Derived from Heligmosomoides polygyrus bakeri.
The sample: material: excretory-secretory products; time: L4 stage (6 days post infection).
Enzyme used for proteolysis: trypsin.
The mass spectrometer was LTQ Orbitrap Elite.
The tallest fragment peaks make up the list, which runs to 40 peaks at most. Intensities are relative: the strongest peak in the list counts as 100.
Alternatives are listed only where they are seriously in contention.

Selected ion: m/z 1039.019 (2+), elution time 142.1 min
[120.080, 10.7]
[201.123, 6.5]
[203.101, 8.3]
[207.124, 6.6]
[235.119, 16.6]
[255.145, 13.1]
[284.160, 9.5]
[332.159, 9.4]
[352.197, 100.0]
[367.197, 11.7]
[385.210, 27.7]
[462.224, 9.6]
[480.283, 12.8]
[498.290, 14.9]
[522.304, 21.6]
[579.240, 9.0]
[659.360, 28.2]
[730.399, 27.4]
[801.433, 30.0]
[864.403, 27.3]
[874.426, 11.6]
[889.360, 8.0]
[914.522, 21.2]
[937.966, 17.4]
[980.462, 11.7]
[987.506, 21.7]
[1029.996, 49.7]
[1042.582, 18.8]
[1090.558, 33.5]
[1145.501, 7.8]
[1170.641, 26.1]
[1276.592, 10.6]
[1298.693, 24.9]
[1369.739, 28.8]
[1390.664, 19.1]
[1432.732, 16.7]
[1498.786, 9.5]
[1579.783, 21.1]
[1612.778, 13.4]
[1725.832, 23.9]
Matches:
  TTFNDEAQQQLAAHGLPHV [90%]
PTMs: none
Chemical formula: C90H137N27O30
Monoisotopic mass: 2076.0025 Da
Share of listed intensity explained: 68%
Termini: one end was not made by the enzyme
Interpreted peaks: 352.197: y3; 1029.996: precursor-H2O²⁺; 801.433: y8; 1369.739: y13; 659.360: y6; 730.399: y7; 1170.641: y11; 1298.693: y12; 1725.832: b16; 522.304: y5; 914.522: y9; 1042.582: y10; 937.966: y17²⁺; 235.119: internal-PH; 255.145: y2; 980.462: b18²⁺; 120.080: Imm-F; 1276.592: b11; 1498.786: y14; 332.159: b3-H2O; 579.240: b5; 203.101: b2; 889.360: b8-H2O; 1145.501: b10-H2O; 207.124: internal-PH-CO